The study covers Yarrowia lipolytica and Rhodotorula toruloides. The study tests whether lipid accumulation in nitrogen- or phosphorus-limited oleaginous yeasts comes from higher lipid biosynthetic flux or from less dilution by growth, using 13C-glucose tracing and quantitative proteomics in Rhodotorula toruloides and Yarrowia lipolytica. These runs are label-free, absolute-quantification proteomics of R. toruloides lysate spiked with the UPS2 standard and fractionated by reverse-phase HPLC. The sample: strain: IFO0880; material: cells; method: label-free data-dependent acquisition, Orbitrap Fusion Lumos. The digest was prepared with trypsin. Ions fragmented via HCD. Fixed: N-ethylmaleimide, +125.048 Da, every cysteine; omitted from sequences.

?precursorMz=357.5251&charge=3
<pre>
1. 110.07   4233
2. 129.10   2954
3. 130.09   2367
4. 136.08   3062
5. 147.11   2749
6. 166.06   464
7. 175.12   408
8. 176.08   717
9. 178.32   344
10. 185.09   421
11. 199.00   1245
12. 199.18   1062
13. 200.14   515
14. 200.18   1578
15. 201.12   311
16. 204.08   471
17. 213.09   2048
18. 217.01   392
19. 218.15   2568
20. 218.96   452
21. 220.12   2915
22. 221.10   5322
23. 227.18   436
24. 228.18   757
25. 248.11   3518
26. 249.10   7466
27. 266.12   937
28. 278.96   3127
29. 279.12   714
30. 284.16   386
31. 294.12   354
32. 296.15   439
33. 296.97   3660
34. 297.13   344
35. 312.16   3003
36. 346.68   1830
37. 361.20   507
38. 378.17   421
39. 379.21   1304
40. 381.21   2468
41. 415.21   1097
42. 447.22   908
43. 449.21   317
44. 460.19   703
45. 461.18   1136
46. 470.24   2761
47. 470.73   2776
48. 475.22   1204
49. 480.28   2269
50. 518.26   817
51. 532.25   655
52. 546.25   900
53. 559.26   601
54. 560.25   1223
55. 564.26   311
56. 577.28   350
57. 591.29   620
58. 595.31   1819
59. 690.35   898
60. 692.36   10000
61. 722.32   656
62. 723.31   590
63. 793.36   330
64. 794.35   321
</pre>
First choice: IQHPDVYAK
Estimated confidence: confident, 99%
Runners-up: none
Elemental formula: C49H75N13O14
Explained intensity: 56%
Cleavages seen: 7 of 8
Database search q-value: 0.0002
Order not fixed by the main ion series: I1-Q2
Assignments: 692.36 y6+; 110.07 H immonium; 136.08 Y immonium; 312.16 internal PDV; 129.10 y1-H2O+; 470.73 y8-NH3++; 470.24 y8-H2O++; 147.11 y1+; 218.15 y2+; 381.21 y3+; 130.09 y1-NH3+; 480.28 y4+; 213.09 internal PD; 346.68 y6++; 595.31 y5+; 379.21 b3+; 475.22 internal PDVY; 415.21 y7++; 266.12 internal QH; 546.25 internal PDVYA; 690.35 b6+; 591.29 b5+; 200.14 y2-H2O+; 361.20 b3-H2O+; 296.15 b5++; 185.09 internal PD-CO; 378.17 internal DVY; 201.12 y2-NH3+